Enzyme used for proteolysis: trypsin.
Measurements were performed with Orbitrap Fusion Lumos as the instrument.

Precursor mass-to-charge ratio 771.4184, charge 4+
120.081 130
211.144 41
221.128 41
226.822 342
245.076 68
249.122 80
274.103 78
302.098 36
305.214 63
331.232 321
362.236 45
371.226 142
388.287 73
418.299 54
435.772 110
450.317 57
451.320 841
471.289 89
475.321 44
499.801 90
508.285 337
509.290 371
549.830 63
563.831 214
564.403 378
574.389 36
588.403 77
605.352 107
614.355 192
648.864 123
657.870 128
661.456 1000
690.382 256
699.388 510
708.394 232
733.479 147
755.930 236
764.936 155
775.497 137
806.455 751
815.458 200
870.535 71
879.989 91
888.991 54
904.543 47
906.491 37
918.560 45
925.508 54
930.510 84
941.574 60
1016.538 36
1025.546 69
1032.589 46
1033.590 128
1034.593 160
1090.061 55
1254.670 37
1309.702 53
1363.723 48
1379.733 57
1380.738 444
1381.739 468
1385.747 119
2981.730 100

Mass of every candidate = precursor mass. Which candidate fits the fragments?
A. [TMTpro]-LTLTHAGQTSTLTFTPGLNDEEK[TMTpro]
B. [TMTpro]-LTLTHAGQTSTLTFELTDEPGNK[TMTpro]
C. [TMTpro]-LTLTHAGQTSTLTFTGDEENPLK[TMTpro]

(C)
Count the b and y ions that match: 16 for A, 15 for B and 23 for C.

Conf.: very high
Ion assignments: 451.32 y1 | 564.40 y2 | 661.46 y3 | 331.23 y3^2 | 775.50 y4 | 904.54 y5 | 1033.59 y6 | 418.30 b1 | 733.48 b4 | 870.54 b5 | 435.77 b5^2 | 941.57 b6 | 471.29 b6^2 | 499.80 b7^2 | 563.83 b8^2 | 614.36 b9^2 | 657.87 b10^2 | 708.39 b11^2 | 764.94 b12^2 | 815.46 b13^2 | 888.99 b14^2 | 1025.55 b17^2 | 1090.06 b18^2 | 508.29 y6-18^2 | 605.35 b9-18^2 | 648.86 b10-18^2 | 699.39 b11-18^2 | 755.93 b12-18^2 | 806.46 b13-18^2 | 879.99 b14-18^2 | 930.51 b15-18^2 | 211.14 int(PL) | 221.13 int(TF-28) | 245.08 int(DE) | 249.12 int(TF) | 274.10 int(TGD) | 302.10 int(GDE) | 120.08 Imm-F | 305.21 intact tag | 1034.59 y6 M+1